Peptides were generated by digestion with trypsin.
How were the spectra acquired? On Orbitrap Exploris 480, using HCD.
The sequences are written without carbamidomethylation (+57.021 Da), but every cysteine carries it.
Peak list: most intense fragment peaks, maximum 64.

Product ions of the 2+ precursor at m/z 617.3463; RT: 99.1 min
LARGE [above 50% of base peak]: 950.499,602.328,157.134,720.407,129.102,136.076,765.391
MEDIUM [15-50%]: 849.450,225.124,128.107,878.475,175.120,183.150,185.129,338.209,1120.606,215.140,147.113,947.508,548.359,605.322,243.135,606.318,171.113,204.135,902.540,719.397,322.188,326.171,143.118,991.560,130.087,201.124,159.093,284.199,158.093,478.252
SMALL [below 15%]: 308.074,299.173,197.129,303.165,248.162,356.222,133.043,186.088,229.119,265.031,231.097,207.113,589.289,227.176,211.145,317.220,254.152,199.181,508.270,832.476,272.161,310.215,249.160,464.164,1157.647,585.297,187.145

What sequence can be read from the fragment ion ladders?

The precursor's neutral mass is 1232.678 Da, given m/z 617.3463 and charge 2+.

y ladder, read from the C-terminal end, beginning with water plus a proton (19.018):
y1 175.120: +156.102 = R
y2 322.188: +147.068 = F
y4 548.359: +226.171 = maybe L/I + L/I
y6 720.407: +172.048 = maybe D + G; order not shown
y7 849.450: +129.043 = E
y8 950.499: +101.049 = T
y10 1120.606: +170.107 = maybe A + V, or G + L/I; order not shown
Intact peptide (MH+) less the final y ion: 113.08 = L/I

Beginning at a proton (1.007), read the b ions from the N-terminus:
b2 171.113: +170.106 = maybe A + V, or G + L/I; order not shown
b3 284.199: +113.086 = L/I

From b 171.113, y 1120.606 and the neutral mass: 57.03 = G

From these steps alone: LGLTE[172.048 Da][226.171 Da]FR. Each L may be isoleucine.

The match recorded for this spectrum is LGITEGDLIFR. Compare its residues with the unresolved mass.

- GD: calculated 172.048, observed 172.048
- LI: calculated 226.168, observed 226.171
The whole peptide comes to 1232.676 Da, against 1232.678 measured.

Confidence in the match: secure, 99%
Interpreted peaks: 143.118 a2, 158.093 y1-17, 171.113 b2, 175.120 y1, 254.152 int GIT-18, 272.161 int GIT, 284.199 b3, 322.188 y2, 548.359 y4, 720.407 y6, 849.450 y7, 950.499 y8, 1120.606 y10